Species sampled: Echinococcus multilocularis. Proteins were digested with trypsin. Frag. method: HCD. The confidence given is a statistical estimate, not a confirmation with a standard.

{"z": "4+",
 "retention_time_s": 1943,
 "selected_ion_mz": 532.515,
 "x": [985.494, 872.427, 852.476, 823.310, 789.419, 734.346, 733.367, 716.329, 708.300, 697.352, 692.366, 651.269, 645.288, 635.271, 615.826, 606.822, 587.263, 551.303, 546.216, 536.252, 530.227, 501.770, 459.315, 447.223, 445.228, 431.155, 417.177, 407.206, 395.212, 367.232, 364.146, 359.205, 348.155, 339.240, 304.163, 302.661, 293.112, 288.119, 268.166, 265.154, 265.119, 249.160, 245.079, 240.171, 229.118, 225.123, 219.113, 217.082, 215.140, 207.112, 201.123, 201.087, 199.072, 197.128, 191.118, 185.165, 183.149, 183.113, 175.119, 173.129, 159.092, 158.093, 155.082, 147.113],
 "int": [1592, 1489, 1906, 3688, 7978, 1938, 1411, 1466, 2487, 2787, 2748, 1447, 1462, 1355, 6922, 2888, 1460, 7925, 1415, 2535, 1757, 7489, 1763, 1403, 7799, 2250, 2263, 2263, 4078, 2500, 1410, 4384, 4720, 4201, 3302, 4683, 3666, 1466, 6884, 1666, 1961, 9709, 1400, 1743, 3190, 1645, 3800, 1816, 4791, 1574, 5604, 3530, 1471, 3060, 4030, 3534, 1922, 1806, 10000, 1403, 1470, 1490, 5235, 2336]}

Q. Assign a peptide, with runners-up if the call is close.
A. FAEVSEAYEVLGDEEKRR
Est. probability: 0.99

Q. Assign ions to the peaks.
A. 158.09 (y1-NH3) | 175.12 (y1) | 191.12 (a2) | 219.11 (b2) | 288.12 (internal SEA) | 348.16 (b3) | 359.21 (y5++) | 445.23 (y7++) | 447.22 (b4) | 459.32 (y3) | 501.77 (y8++) | 551.30 (y9++) | 606.82 (y10-H2O++) | 615.83 (y10++) | 645.29 (b6-H2O) | 697.35 (y11++) | 716.33 (b7-H2O) | 872.43 (y7-NH3) | 985.49 (y8-NH3)

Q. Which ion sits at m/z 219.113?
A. m/z 219.113 is identified as b2, representing the first 2 residues (FA), charge 1+.

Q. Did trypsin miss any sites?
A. Missed cleavage count: 2; located after K16 and R17.